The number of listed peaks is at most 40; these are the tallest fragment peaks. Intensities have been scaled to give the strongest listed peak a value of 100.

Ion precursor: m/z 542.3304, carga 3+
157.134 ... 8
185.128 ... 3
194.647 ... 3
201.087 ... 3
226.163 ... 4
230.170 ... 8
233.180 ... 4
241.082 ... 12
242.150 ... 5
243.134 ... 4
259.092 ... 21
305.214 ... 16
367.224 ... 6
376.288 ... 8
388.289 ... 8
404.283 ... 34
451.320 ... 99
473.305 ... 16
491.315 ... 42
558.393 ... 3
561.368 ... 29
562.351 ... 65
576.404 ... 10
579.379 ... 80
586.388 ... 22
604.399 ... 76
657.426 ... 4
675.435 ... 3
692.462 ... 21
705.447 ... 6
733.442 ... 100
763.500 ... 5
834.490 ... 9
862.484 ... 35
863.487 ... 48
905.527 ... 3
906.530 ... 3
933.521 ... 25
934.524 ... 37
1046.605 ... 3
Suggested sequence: (+304.21)-VSLEEALQK(+304.21)
Certainty: 0.99
Alternative assignments: none close
Mods: a TMTpro tag on the N-terminus and a TMTpro tag on K9; Theoretical neutral mass: 1623.9693 Da; Error: +0.1 ppm; Share of listed intensity explained: 86%; Cleavages seen: 8 of 8; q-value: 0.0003; Source protein: Plectin isoform X1 (LOC103048428, A0A9F3QTW4); Protein's organism: Python bivittatus; Stretches of unproven order: none
Ions assigned:
451.320 → y1
226.163 → y1^2
579.379 → y2
692.462 → y3
763.500 → y4
404.283 → b1
491.315 → b2
604.399 → b3
733.442 → b4
862.484 → b5
933.521 → b6
1046.605 → b7
561.368 → y2-H2O
562.351 → y2-NH3
675.435 → y3-NH3
473.305 → b2-H2O
586.388 → b3-H2O
376.288 → a1
576.404 → a3
705.447 → a4
834.490 → a5
905.527 → a6
157.134 → internal-AL-CO
185.128 → internal-AL
201.087 → internal-EA
241.082 → internal-EE-H2O
242.150 → internal-LQ
243.134 → internal-LE
259.092 → internal-EE
305.214 → cleaved tag
906.530 → a6 M+1

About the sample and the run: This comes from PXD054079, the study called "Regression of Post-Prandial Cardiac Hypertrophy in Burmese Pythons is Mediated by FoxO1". Sampled organism(s): Python bivittatus. Digestion: trypsin. The spectra were recorded on Q Exactive HF-X. Processing: isotope clusters collapsed and converted to charge 1; other peaks left as measured.